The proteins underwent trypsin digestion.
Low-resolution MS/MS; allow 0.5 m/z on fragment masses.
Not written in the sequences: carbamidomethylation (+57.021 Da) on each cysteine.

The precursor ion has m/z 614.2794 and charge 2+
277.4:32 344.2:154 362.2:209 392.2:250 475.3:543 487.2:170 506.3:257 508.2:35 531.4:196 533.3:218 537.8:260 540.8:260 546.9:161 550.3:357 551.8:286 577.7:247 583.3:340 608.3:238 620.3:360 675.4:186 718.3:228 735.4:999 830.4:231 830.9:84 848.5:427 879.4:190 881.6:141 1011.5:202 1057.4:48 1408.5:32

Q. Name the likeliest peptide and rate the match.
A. ESYLDSGTNNK
Assignment confidence: 99%

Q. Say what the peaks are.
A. 735.4: y7; 475.3: b4-H2O; 848.5: y8; 620.3: y6; 540.8: y10-H2O++; 506.3: y9++; 608.3: b5; 830.4: y8-H2O; 718.3: y7-NH3; 533.3: y5; 362.2: b3-H2O; 1011.5: y9

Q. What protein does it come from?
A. Nitrogen permease regulator 3 (NPR3, P38742), residues 232 to 242.

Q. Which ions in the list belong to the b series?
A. b5.

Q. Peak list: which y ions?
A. y5, y6, y7, y8 and y9.

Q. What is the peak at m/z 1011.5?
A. Peak at m/z 1011.5, assigned y9: the last 9 residues (YLDSGTNNK), charge 1+.